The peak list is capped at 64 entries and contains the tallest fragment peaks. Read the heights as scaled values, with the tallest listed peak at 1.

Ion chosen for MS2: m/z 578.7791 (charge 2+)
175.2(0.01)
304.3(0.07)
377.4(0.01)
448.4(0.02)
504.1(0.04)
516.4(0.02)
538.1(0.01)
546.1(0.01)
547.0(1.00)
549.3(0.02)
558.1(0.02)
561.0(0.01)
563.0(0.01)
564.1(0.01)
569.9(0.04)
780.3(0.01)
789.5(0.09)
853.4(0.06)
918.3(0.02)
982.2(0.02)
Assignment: [TMT6plex]-FAEM[Oxidation]EER (90%)
Chemical formula: C46[13C]4H78N11[15N]O17S
Calculated mass: 1155.5433 Da
Mass error: +0.3 ppm
Protein's organism: Homo sapiens
Neutral mass: 1155.544 Da
Order not shown by the fragments: A2-E5
Peak assignments:
175.2  y(1)
304.3  y(2)
377.4  b(1)
569.9  prec-H2O^2+
853.4  b(5)

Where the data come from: Source species: Homo sapiens. The sample: run type: fraction series; material: hiPSC-derived pancreatic endocrine cells and adult pancreatic islets (mixed in TMT pool); extract: basic pH reversed-phase peptide fraction. Protease: trypsin. MS instrument: Orbitrap Fusion | fragmentation: CID. Fragment masses are of low resolution, good to about 0.5 m/z.